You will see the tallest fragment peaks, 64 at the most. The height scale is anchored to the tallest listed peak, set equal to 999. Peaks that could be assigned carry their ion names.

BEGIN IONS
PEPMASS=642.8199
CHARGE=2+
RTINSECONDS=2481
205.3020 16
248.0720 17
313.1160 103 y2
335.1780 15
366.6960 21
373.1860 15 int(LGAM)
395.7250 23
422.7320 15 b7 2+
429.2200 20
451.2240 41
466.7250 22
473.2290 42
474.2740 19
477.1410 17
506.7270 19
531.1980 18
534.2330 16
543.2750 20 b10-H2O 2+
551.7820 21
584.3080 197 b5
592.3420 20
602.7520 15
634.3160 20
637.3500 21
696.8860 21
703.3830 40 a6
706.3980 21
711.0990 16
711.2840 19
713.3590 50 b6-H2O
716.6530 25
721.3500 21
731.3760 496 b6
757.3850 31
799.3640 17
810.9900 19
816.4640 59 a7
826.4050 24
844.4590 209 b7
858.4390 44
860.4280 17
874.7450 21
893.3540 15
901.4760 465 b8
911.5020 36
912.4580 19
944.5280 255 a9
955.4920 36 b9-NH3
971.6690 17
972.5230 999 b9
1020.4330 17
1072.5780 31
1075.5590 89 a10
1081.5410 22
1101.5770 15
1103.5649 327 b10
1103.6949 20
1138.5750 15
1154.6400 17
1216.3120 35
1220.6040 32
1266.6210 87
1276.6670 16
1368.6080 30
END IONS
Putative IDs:
  RIADQFLGAMY [almost certain]
Mods: none
Elemental formula: C58H89N15O16S
Monoisotopic mass: 1283.6332 Da
Precursor mass error: -6.2 ppm
Backbone bonds with an ion: 6 of 10
Neutral mass: 1283.625 Da
Stretches of unproven order: R1-Q5

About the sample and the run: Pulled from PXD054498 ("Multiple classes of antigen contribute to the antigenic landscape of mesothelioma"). Sample source (organism): Homo sapiens. Was there a digestion step? No, the peptides were measured without protease treatment. The instrument in this experiment was Bruker Daltonics timsTOF series.